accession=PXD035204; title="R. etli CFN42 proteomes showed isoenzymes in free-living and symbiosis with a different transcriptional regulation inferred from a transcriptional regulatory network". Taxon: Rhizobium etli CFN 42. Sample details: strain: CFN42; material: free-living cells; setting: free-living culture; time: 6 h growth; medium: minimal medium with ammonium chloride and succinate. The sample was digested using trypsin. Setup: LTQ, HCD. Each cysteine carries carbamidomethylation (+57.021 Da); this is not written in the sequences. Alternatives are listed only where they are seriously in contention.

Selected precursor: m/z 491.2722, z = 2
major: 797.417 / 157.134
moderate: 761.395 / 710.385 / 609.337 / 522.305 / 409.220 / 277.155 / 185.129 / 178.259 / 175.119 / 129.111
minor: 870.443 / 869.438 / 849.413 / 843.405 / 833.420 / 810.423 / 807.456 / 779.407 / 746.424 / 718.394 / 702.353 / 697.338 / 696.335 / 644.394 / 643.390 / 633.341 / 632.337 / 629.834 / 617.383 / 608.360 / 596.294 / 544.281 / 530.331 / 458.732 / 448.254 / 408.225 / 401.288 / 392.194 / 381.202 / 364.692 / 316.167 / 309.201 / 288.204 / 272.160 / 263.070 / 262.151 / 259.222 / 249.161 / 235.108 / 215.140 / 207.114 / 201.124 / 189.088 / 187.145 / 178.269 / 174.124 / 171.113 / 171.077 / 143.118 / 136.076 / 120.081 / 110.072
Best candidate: ALSTSLFSR, almost certain
Calculated mass: 980.5291 Da
Mass error: +0.8 ppm
Explained intensity: 55%
Bonds covered: 7 of 8
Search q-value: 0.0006
Fragment annotation:
120.081	F immonium
157.134	a2
171.077	ST-18 internal
175.119	y1
185.129	b2
189.088	ST internal
201.124	LS internal
207.114	FS-28 internal
235.108	FS internal
262.151	y2
272.160	b3
392.194	y3-17
409.220	y3
522.305	y4
609.337	y5
710.385	y6
779.407	y7-18
797.417	y7